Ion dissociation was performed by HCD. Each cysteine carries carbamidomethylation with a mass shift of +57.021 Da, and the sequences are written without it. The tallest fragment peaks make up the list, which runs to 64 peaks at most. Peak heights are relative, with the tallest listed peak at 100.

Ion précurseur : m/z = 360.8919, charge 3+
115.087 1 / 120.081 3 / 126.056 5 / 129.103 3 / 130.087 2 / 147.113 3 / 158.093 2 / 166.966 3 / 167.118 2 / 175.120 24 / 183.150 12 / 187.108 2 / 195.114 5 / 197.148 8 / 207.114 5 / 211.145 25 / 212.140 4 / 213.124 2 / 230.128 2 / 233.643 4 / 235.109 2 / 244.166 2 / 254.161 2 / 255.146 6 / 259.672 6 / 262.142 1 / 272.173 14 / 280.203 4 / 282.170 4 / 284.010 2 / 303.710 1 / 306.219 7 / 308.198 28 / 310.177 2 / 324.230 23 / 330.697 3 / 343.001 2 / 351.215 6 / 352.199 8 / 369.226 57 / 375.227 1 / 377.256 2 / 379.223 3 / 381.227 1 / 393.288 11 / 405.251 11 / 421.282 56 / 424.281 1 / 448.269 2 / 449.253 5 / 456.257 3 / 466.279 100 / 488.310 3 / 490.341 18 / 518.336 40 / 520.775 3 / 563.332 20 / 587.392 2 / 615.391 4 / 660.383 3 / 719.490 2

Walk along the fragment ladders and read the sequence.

The 3+ precursor at m/z 360.8919 corresponds to a neutral mass of 1079.654 Da.

y series read C-terminus first; origin at water plus a proton (19.018):
y1 175.120: +156.102 = R
y2 272.173: +97.053 = P
y3 369.226: +97.053 = P
y4 466.279: +97.053 = P
y5 563.332: +97.053 = P
y6 660.383: +97.051 = P
From the final y ion to the whole peptide (MH+): 420.28 = an unread stretch

With a proton (1.007) as the starting point, the b ladder from the N-terminus reads:
b2 211.145: +210.138 = a mass that would fit L/I + P
b3 324.230: +113.085 = L/I
b4 421.282: +97.052 = P
b5 518.336: +97.054 = P
b6 615.391: +97.055 = P

Partial sequence: {210.138}LPPPPPPR. Each L may be isoleucine.

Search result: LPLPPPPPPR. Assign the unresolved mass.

210.138 Da is LP, whose residues add up to 210.137.
Peptide mass: 1079.649 Da (calculated).

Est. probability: 99%
Peaks accounted for:
y1-NH3	158.093
internal PP-CO	167.118
y1	175.120
a2	183.150
internal PP	195.114
b2	211.145
y4++	233.643
y2-H2O	254.161
y2-NH3	255.146
y2	272.173
y5++	282.170
b3-H2O	306.219
internal PLP	308.198
b3	324.230
y6++	330.697
y3-H2O	351.215
y3-NH3	352.199
y3	369.226
y7++	379.223
a4	393.288
internal PLPP	405.251
b4	421.282
y4-H2O	448.269
y4-NH3	449.253
y4	466.279
a5	490.341
b5	518.336
y5	563.332
a6	587.392
b6	615.391
y6	660.383